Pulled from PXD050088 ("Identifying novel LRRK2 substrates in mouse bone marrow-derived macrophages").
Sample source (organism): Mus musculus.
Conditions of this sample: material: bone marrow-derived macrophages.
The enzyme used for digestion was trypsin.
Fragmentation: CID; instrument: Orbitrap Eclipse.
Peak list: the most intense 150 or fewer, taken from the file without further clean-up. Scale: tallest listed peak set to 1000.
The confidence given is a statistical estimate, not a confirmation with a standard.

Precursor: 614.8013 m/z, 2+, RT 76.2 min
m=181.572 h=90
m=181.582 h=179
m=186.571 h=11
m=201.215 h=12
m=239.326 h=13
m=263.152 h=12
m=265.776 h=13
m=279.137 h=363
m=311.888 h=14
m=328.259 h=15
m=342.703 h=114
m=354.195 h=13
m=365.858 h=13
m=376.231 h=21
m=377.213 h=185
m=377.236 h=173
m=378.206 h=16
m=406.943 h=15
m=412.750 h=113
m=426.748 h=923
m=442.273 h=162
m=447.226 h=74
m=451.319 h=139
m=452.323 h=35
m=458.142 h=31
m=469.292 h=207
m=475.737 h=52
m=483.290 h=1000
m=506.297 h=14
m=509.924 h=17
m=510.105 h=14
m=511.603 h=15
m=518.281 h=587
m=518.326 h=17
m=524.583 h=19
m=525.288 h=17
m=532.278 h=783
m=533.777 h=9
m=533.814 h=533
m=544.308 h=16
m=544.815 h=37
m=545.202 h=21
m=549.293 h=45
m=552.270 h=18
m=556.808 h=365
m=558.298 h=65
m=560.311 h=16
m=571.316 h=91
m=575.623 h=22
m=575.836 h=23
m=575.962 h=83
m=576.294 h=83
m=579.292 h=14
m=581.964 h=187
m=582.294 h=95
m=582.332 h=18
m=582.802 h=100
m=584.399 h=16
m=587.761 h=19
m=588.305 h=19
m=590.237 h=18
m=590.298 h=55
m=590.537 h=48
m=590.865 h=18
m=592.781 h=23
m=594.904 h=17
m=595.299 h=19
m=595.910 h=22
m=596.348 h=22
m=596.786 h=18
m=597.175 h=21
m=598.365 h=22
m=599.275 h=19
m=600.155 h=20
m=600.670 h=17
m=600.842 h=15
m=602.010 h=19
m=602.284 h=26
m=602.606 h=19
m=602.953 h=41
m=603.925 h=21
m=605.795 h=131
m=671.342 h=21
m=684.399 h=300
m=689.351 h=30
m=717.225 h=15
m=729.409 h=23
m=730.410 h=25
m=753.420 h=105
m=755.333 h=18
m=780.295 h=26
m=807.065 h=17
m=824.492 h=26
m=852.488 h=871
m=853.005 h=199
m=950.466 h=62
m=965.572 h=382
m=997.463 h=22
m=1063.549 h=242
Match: (+304.21)-HELS(+79.97)VIM(+15.99)
Match probability: 50%
Other contenders: (+304.21)-HELS(+79.97)VLM(+15.99) (prob. 50%)
Precursor neutral mass: 1227.588 Da
Peak labels, assuming the first: 279.137 y2+, 377.213 b4-H3PO4++, 378.206 y3+, 426.748 b5-H3PO4++, 442.273 b1+, 447.226 y4-H3PO4+, 475.737 b5++, 483.290 b6-H3PO4++, 532.278 b6++, 545.202 y4+, 560.311 y5-H3PO4+, 571.316 b2+, 582.802 precursor-CH4SO++, 605.795 precursor-H2O++, 684.399 b3+, 689.351 y6-H3PO4+, 753.420 b4-H3PO4+, 852.488 b5-H3PO4+, 950.466 b5+, 965.572 b6-H3PO4+, 1063.549 b6+